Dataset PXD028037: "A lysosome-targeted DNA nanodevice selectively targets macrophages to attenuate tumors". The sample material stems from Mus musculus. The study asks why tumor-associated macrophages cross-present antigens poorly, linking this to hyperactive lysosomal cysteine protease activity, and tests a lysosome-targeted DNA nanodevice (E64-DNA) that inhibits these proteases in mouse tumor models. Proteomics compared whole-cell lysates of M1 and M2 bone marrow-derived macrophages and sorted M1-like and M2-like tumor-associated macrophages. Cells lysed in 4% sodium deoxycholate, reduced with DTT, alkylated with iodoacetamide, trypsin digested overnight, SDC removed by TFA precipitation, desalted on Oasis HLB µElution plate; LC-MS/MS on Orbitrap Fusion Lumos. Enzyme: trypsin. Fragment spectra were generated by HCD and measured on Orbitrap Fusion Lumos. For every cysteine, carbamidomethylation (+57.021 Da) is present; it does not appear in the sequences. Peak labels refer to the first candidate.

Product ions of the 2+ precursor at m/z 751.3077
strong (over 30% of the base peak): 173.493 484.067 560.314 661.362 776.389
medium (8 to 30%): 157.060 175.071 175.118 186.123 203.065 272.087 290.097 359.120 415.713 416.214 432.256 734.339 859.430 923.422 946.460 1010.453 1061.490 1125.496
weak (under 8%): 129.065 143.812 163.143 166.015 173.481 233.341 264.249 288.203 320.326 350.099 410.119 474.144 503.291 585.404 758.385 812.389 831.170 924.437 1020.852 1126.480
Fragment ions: 175.118 y1 +R, 288.203 y2 +I, 432.256 y4 +GS, 503.291 y5 +A, 560.314 y6 +G, 661.362 y7 +T, 776.389 y8 +D, 923.422 y9 +M(ox), 1010.453 y10 +S, 203.065 b2 +SD, 290.097 b3 +S, 758.385 y8-H2O, 859.430 y9-CH4SO, 946.460 y10-CH4SO, 1061.490 y11-CH4SO, 272.087 b3-H2O, 359.120 b4-H2O, 474.144 b5-H2O, 175.071 a2, 129.065 GA internal, 350.099 DSM(ox) internal
Leading candidate: SDSSDSM(ox)DTGAGSIR [high]
Modified residues: oxidation on M7 | Calculated mass: 1500.5998 Da | Intensity explained: 53% | Cleavages seen: 11 of 14 | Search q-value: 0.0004 | Protein's organism: Mus musculus | Precursor neutral mass: 1500.601 Da | Residues the ladder does not order: S1-D2, S4-D5, G12-S13